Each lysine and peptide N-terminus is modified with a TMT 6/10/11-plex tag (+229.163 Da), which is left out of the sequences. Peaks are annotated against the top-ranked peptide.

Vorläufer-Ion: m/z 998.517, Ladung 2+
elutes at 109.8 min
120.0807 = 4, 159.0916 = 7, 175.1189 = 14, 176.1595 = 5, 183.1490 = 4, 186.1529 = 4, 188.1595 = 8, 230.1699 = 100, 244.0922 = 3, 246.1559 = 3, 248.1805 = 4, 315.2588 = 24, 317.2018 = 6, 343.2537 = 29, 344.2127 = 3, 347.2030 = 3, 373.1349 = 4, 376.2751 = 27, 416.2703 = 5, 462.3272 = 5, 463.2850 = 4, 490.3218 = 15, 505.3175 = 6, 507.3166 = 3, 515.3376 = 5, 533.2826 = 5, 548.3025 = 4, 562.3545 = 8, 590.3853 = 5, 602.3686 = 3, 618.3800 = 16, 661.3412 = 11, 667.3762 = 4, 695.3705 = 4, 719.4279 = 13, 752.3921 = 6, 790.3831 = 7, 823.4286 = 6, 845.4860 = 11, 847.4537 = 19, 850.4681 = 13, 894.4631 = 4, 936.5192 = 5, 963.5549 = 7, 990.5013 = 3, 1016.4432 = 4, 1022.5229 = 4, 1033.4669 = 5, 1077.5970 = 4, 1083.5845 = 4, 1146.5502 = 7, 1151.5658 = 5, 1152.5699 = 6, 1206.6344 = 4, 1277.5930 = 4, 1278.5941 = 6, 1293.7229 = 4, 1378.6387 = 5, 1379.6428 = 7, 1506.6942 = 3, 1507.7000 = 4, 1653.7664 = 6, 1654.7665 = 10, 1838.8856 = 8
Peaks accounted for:
120.0807,Imm-F
159.0916,Imm-W
175.1189,y1
230.1699,cleaved tag
244.0922,int(NE)
246.1559,y2
315.2588,a1
343.2537,b1
347.2030,y3
373.1349,int(NEE)
462.3272,a2
490.3218,b2
533.2826,y4
590.3853,a3
618.3800,b3
661.3412,y5
719.4279,b4
790.3831,y6
850.4681,b5
963.5549,b6
1016.4432,y8-NH3
1033.4669,y8
1077.5970,b7
1146.5502,y9
1206.6344,b8
1277.5930,y10
1278.5941,y10 isotope
1378.6387,y11
1379.6428,y11 isotope
1506.6942,y12
1507.7000,y12 isotope
1653.7664,y13
1654.7665,y13 isotope
Proposed peptide: LFQTMLNEEQWTAR [90%]
Modified residues: only the fixed ones
Molecular formula: C86[13C]4H139N22[15N]O26S
Share of listed intensity explained: 65%
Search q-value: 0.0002
Source protein: Alpha-tubulin N-acetyltransferase 1 (Atat, Q9VSY4)
Taxon: Drosophila melanogaster
Neutral mass: 1995.019 Da
Order not fixed by the main ion series: none

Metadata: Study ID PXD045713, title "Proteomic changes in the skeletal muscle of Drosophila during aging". Sample source (organism): Drosophila melanogaster. Conditions of this sample: run type: fraction series; strain: w1118; material: thorax (skeletal muscle), male; mixed conditions: age 1 week and 8 weeks; fraction: 8. Cleaved with trypsin. Acquisition: HCD on Orbitrap Fusion.